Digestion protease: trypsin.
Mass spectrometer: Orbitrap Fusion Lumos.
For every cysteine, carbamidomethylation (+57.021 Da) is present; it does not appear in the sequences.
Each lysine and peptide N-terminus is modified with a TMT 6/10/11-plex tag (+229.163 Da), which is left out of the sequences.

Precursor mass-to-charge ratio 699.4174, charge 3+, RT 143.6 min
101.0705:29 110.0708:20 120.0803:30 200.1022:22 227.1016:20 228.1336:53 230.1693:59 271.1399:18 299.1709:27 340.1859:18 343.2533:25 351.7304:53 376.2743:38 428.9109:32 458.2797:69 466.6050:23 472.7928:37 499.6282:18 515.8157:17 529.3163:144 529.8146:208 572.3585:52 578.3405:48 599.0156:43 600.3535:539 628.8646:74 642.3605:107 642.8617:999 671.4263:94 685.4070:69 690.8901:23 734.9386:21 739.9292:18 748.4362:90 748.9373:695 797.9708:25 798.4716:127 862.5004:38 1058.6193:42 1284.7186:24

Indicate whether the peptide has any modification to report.
Modifications to report: none.

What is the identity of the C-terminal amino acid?
Leucine or isoleucine, i.e. L/I.

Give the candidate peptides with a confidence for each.
1. KDIENPEIVVQAAVL, probability 0.99

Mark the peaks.
101.0705 -> imm. Q, 200.1022 -> int(QA), 227.1016 -> int(PE), 228.1336 -> int(VQ), 230.1693 -> cleaved tag, 271.1399 -> int(QAA), 299.1709 -> int(VQA), 340.1859 -> int(PEI), 351.7304 -> b2^2+, 472.7928 -> b4^2+, 529.8146 -> b5^2+, 578.3405 -> b6^2+, 642.8617 -> b7^2+, 690.8901 -> b8-NH3^2+, 739.9292 -> b9-H2O^2+, 748.9373 -> b9^2+, 798.4716 -> b10^2+, 862.5004 -> b11^2+, 1058.6193 -> b5, 1284.7186 -> b7

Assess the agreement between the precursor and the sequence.
Theoretical m/z 699.4171; mass error +0.4 ppm.

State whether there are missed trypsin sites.
Yes: after K1 (1 in all).